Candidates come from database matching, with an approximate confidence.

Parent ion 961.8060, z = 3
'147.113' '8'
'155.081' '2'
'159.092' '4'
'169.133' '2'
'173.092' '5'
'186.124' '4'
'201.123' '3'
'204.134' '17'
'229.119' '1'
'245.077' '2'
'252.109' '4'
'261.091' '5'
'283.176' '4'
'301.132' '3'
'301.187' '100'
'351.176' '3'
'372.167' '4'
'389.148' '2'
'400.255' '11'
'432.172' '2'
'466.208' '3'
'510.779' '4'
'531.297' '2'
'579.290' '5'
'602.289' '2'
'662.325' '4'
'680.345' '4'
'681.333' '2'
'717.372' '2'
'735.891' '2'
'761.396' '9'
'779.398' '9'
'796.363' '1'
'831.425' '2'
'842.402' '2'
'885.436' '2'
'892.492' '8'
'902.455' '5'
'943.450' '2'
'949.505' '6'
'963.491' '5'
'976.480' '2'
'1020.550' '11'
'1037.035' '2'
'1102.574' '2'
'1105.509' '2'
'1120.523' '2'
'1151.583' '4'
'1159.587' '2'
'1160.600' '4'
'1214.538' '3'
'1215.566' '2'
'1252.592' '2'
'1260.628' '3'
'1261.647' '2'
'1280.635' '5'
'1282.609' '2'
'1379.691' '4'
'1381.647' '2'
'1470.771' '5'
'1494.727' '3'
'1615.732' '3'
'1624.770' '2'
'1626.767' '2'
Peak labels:
  301.187 y3
  204.134 y2
  1020.550 b11
  400.255 y4
  761.396 b8-H2O
  779.398 b8
  892.492 b9
  147.113 y1
  949.505 b10
  579.290 b6
  1280.635 b13
  261.091 internal ME
  902.455 y8
  662.325 b7-H2O
  1379.691 b14
  1151.583 b12
  159.092 imm(W)
  680.345 b7
  283.176 y3-H2O
  372.167 internal ANW
  252.109 b3
  510.779 b11^2+
  186.124 y2-H2O
  201.123 internal TV
  1260.628 y12
  351.176 b4
  301.132 internal NW
  1494.727 b15
  466.208 b5
  155.081 internal PG
  1102.574 y10
  1159.587 y11
  432.172 internal NWM
  245.077 internal DE
  531.297 y5
  389.148 internal GAME
  717.372 y6
  885.436 y8-NH3
  831.425 y7
  229.119 internal DL
Peptide call: GGHVDLTVLGAMEVDETGSIANWMVPGK (prob. 99%)
Elemental formula: C125H199N33O41S2
Error: +0.7 ppm
Bonds covered: 24 of 27
Stretches of unproven order: G1-H3, S19-I20

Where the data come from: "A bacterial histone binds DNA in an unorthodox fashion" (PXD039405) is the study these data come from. Whole cell extracts or sucrose-gradient fractions digested with LysC/trypsin (iST PreOmics kit); nano-LC C18 with DMSO/formic acid gradients; data-dependent positive mode on Q Exactive (HCD) or LTQ Orbitrap Velos (CID); MaxQuant label-free quantification. Conditions of this sample: organism: Bdellovibrio bacteriovorus; material: cells; extract: whole cell extract; method: Q Exactive, HCD, 120 min gradient. The protein sample was treated with trypsin for digestion. The data were collected using HCD fragmentation.